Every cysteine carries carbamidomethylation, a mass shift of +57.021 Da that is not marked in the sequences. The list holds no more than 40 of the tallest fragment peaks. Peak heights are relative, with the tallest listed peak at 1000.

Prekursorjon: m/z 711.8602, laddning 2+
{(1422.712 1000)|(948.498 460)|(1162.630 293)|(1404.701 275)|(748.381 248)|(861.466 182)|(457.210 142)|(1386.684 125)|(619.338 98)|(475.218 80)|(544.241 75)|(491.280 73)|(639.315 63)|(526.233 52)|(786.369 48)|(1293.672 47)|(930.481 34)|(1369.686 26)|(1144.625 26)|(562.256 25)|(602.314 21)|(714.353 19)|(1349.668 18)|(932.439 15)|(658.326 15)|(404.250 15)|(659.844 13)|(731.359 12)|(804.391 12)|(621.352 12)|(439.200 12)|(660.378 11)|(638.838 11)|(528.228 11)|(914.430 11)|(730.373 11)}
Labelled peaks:
| m/z | ion |
|---|---|
| 1422.712 | p |
| 948.498 | y9 |
| 1162.630 | y10 |
| 748.381 | y7 |
| 861.466 | y8 |
| 457.210 | b3-H2O |
| 619.338 | y6 |
| 475.218 | b3 |
| 544.241 | b4-H2O |
| 491.280 | y5 |
| 786.369 | b6-H2O |
| 1293.672 | y11 |
| 930.481 | y9-H2O |
| 1144.625 | y10-H2O |
| 562.256 | b4 |
| 602.314 | y6-NH3 |
| 932.439 | b7 |
| 404.250 | y4 |
| 731.359 | y7-NH3 |
| 914.430 | b7-H2O |
| 730.373 | y7-H2O |
Best match: EMK(hib)SLEQSGSLK, probability 0.90
Modifications: hydroxyisobutyrylation on K3 | Calculated mass: 1421.7072 Da | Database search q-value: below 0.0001 | Taxon: Mus musculus | Order taken from the database: G9-K12

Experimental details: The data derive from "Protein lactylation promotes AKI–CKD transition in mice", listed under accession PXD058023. Sample source (organism): Mus musculus. Experimental condition: material: kidney. Peptides were generated by digestion with trypsin. Mass spectrometer: timsTOF Pro. Fragment peaks have been charge-reduced to 1+ wherever their charge could be determined.